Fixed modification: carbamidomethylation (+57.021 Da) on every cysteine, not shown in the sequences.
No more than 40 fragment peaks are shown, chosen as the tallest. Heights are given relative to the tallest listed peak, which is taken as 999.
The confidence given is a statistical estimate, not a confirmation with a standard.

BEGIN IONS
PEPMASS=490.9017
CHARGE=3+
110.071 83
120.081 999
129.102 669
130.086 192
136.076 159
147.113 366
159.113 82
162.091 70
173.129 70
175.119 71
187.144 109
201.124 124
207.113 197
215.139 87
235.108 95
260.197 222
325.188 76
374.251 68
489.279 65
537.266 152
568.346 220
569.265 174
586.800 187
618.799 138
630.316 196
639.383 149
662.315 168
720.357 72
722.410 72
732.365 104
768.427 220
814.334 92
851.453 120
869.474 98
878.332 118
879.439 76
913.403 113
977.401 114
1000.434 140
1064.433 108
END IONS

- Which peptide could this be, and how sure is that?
  FSVGGM[Oxidation]RDESEIK 99%

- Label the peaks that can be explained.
  Imm-F 120.081
y1-H2O 129.102
y1 147.113
y2 260.197
a2 207.113
y12-CH4SO 2+ 630.316
y1-NH3 130.086
y11-CH4SO 2+ 586.800
y10 2+ 569.265
y12 2+ 662.315
y10-CH4SO 2+ 537.266
y11 2+ 618.799
b2 235.108

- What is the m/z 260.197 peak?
  The ion y2 accounts for m/z 260.197: the last 2 residues (IK), charge 1+.